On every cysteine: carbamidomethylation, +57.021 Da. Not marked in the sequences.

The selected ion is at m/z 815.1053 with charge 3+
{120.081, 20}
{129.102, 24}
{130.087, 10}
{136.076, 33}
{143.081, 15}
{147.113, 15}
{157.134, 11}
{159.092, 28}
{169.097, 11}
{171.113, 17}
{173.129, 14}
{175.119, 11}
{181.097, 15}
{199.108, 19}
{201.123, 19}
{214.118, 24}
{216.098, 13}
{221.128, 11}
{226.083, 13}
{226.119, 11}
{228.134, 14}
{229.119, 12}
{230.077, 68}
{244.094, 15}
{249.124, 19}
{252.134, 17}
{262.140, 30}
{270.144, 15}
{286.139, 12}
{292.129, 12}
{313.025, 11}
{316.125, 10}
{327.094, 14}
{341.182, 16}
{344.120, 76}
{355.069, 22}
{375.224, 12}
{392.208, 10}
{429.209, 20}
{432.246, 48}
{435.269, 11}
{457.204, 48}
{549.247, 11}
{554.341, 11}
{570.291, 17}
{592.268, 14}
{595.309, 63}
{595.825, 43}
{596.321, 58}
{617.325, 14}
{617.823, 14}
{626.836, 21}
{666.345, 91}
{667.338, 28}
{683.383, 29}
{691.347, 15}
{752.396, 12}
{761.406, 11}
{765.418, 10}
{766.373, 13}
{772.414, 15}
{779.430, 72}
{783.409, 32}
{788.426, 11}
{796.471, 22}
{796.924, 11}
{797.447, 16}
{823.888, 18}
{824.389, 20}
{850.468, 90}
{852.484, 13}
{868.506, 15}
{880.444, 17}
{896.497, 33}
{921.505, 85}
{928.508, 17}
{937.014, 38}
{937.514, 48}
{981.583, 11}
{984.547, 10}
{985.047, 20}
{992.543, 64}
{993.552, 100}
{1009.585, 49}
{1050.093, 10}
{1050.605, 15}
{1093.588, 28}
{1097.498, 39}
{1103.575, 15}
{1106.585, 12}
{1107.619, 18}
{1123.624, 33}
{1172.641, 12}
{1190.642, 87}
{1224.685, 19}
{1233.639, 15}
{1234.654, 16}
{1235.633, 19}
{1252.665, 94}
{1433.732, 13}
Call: (ac)-AGLNVMRIINEPTAAAIAYGLDK
How sure: 99%
PTMs: acetylation on the N-terminus; Formula: C108H179N29O33S; Monoisotopic mass: 2442.2941 Da; Precursor error: -0.0 ppm; Bond coverage: 13 of 22; Protein match: Endoplasmic reticulum chaperone BiP (HSPA5, P11021); Observed mass: 2442.294 Da
Fragment matches: 993.552 is b9-NH3+, 666.345 is y6+, 850.468 is y8+, 1190.642 is y12+, 921.505 is y9+, 779.430 is y7+, 992.543 is y10+, 595.309 is y5+, 596.321 is y12++ 13C, 432.246 is y4+, 595.825 is y12++, 136.076 is immonium Y, 262.140 is y2+, 1093.588 is y11+, 214.118 is AAA internal, 129.102 is y1-H2O+, 252.134 is PTA-H2O internal, 341.182 is PTAA internal, 147.113 is y1+, 270.144 is PTA internal, 143.081 is a2+, 1433.732 is y14+, 1172.641 is y12-H2O+, 292.129 is AYG internal, 375.224 is y3+, 286.139 is GLD internal, 788.426 is b15-H2O++, 130.087 is y1-NH3+

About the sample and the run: Sample from Homo sapiens. MS/MS fragmentation: HCD.